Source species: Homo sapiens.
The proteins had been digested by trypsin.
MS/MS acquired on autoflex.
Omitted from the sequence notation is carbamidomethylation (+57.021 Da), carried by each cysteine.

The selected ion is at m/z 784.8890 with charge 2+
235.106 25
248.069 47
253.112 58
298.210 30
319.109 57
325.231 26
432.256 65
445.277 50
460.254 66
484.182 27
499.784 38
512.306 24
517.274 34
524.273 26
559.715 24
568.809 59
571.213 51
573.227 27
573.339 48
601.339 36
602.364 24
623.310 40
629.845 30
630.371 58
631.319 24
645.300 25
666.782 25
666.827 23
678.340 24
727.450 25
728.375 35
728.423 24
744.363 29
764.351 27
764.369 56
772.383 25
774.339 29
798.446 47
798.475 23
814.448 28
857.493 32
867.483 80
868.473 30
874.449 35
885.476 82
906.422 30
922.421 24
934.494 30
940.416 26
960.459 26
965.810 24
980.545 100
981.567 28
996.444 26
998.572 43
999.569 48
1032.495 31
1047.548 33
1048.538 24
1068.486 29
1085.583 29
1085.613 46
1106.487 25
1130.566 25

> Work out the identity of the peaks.
253.112 → y2 +SF
484.182 → y4 +CA
571.213 → y5 +S
996.444 → y10
298.210 → b3 +IAL
445.277 → b4 +F
573.339 → b6 +GA
630.371 → b7 +G
798.446 → b9 +PA
885.476 → b10 +S
998.572 → b11 +I
1085.613 → b12 +S
235.106 → y2-H2O
1106.487 → y12-H2O
867.483 → b10-H2O
980.545 → b11-H2O
602.364 → a7
999.569 → b11 13C

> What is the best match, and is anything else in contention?
1) IALFGAGPASISCASF - 99%

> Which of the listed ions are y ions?
y2, y4, y5 and y10.

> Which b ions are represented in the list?
b3, b4, b6, b7, b9, b10, b11 and b12.

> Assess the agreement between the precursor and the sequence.
From the calculated m/z, 784.8925, an error of -4.5 ppm follows.